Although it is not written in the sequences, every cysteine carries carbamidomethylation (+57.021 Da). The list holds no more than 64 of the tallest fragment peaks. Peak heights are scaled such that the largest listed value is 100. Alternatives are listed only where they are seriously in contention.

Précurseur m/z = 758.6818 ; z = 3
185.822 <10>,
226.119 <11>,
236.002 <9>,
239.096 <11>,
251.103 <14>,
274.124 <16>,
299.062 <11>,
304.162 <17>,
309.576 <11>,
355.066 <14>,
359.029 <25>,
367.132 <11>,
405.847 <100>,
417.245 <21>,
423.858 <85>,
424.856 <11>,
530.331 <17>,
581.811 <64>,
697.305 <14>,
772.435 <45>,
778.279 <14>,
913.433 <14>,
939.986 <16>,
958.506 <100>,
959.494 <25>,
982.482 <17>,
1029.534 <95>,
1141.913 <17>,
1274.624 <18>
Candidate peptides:
- LCYDAFTENMAGENQLLER (90%)
PTMs: only the fixed ones
Molecular formula: C96H148N26O34S2
Mass error: +6.3 ppm
Bonds covered: 8 of 18
Species: Homo sapiens
Precursor neutral mass: 2273.024 Da
Stretches of unproven order: L1-C2, Y3-E8, N9-M10, G12-E13, N14-Q15, E18-R19
Peak annotations:
185.822 <10> <?>,
226.119 <11> <?>,
236.002 <9> <?>,
239.096 <11> <?>,
251.103 <14> <?>,
274.124 <16> <b2>,
299.062 <11> <?>,
304.162 <17> <y2>,
309.576 <11> <?>,
355.066 <14> <?>,
359.029 <25> <?>,
367.132 <11> <?>,
405.847 <100> <?>,
417.245 <21> <y3>,
423.858 <85> <?>,
424.856 <11> <?>,
530.331 <17> <y4>,
581.811 <64> <?>,
697.305 <14> <?>,
772.435 <45> <y6>,
778.279 <14> <?>,
913.433 <14> <?>,
939.986 <16> <?>,
958.506 <100> <y8>,
959.494 <25> <?>,
982.482 <17> <?>,
1029.534 <95> <y9>,
1141.913 <17> <?>,
1274.624 <18> <y11>

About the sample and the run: Origin (species): Homo sapiens. Conditions of this sample: strain: HEK293 stably expressing dCas9BAP and BirA; material: crosslinked chromatin; treatment: DSE guide RNA (G3); time: 24 h after guide transfection; extract: streptavidin pull-down of biotinylated dCas9. The protease used was trypsin. Mass spectrometer: Q Exactive. Fragmentation method: HCD.